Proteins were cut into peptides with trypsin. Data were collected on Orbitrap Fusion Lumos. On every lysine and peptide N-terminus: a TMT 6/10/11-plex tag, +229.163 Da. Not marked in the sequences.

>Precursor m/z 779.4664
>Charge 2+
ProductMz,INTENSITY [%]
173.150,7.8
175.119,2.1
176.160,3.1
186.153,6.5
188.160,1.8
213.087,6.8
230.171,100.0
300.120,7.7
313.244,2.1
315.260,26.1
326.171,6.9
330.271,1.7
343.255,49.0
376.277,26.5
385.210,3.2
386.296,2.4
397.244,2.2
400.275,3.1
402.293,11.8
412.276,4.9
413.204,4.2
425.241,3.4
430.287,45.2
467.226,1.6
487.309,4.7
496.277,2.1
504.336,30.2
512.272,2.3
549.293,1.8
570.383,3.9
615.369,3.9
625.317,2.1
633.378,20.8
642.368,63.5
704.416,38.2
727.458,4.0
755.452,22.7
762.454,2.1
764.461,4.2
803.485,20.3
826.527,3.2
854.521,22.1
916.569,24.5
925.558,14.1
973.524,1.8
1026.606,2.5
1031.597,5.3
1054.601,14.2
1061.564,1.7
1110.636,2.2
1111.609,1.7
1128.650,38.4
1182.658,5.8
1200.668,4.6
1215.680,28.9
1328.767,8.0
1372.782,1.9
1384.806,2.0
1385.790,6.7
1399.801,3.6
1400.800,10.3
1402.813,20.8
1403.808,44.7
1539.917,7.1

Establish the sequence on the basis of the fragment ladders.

Precursor m/z 779.4664, charge 2+, neutral mass 1556.918 Da.

The y ladder begins at 19.018 (water plus a proton) and is read from the C-terminus:
y1 376.277: +357.259 = K(+229.16)
y2 504.336: +128.059 = Q
y3 633.378: +129.042 = E
y4 704.416: +71.038 = A
y5 803.485: +99.069 = V
y6 916.569: +113.084 = L/I
y7 1031.597: +115.028 = D
y8 1128.650: +97.053 = P
y9 1215.680: +87.030 = S
End of the y ladder to MH+: 342.25 = L/I with the terminal +229.16

Start at 1.007 (a proton) and follow the b series from the N-terminus:
b1 343.255: +342.248 = L/I with the terminal +229.16
b2 430.287: +87.032 = S
b4 642.368: +212.081 = maybe D + P; order not shown
b5 755.452: +113.084 = L/I
b6 854.521: +99.069 = V
b7 925.558: +71.037 = A
b8 1054.601: +129.043 = E
b9 1182.658: +128.057 = Q
From the last b ion to the whole peptide (MH+, less water): 357.26 = K(+229.16)

Matched peptide: LSPDIVAEQK. Calculated mass: 1556.918 Da. Caveat: nothing in these steps tells L from I.

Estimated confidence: 0.99
Explained peaks: {"y1": 376.28, "y2": 504.34, "y3": 633.38, "y4": 704.42, "y5": 803.49, "y6": 916.57, "y7": 1031.60, "y8": 1128.65, "y9": 1215.68, "b1": 343.26, "b2": 430.29, "b4": 642.37, "b5": 755.45, "b6": 854.52, "b7": 925.56, "b8": 1054.60, "b9": 1182.66, "y2-NH3": 487.31, "y3-H2O": 615.37, "y8-H2O": 1110.64, "b2-H2O": 412.28, "a1": 315.26, "a2": 402.29, "a5": 727.46, "a6": 826.53, "a8": 1026.61, "internal PD": 213.09, "internal SPD": 300.12, "internal PDI": 326.17, "internal SPDI": 413.20, "internal PDIV": 425.24, "internal PDIVA": 496.28, "internal PDIVAE": 625.32, "tag ion": 230.17}